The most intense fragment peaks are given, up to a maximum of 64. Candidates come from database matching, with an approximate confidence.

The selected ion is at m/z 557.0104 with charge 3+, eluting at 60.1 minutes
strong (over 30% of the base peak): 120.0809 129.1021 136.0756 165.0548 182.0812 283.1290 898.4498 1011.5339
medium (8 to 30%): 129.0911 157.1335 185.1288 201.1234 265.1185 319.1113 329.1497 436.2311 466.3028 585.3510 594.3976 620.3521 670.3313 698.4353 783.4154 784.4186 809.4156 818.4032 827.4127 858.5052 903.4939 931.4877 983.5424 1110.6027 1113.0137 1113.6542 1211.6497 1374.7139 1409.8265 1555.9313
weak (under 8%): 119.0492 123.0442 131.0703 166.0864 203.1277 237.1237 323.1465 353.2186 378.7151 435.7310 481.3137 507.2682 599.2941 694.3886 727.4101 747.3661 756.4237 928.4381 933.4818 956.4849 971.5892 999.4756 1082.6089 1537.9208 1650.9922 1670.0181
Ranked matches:
  RPFLAILGGAKVADKI, probability 0.90
Elemental formula: C78H133N21O19
Theoretical neutral mass: 1668.0087 Da
Error: +0.4 ppm
Share of listed intensity explained: 13%
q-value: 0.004
Observed mass: 1668.009 Da
Fragment annotation: 120.0809 = imm F; 585.3510 = b5; 698.4353 = b6; 858.5052 = y9; 971.5892 = y10; 1409.8265 = b14; 1537.9208 = b15

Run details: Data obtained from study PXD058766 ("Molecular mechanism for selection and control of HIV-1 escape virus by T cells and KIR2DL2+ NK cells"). Species in the dataset: Homo sapiens and Human immunodeficiency virus 1. Sample conditions: strain: CD4.221-C*12:02; material: B lymphoblastoid cells; treatment: HIV-1 NL4-3 PolV472A infection; genotype: virus Pol V472A mutant; time: 3 days post infection; extract: HLA class I peptides (W6/32 immunoprecipitation); fraction: even fraction pool. Prep note: protease digestion skipped. Spectrometer: Q Exactive HF.